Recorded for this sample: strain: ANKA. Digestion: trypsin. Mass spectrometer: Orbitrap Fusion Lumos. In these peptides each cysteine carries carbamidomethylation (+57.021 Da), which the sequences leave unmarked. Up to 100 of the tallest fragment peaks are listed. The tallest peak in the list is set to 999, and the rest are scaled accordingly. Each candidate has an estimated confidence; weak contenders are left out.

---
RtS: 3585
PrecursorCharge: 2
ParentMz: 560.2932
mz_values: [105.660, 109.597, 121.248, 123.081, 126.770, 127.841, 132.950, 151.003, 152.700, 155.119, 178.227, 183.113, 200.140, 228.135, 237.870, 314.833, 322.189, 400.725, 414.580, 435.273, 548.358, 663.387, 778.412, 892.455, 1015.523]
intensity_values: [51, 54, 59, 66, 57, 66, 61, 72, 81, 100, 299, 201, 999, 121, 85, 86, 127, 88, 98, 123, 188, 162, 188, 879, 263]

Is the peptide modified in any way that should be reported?
No, there is none to report.

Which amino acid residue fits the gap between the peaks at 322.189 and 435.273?
Observed difference: 113.084. Matching residue: leucine or isoleucine (L/I). Residue mass: 113.084.

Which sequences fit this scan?
NINDDILFR
How sure: high

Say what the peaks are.
322.189: y2, 435.273: y3, 548.358: y4, 663.387: y5, 778.412: y6, 892.455: y7, 228.135: b2, 200.140: a2

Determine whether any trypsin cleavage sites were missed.
No.

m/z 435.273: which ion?
m/z 435.273 is identified as y3, representing the last 3 residues (LFR), charge 1+.

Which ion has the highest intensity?
The signal at m/z 200.140 is annotated a2: the first 2 residues (NI), charge 1+, minus CO.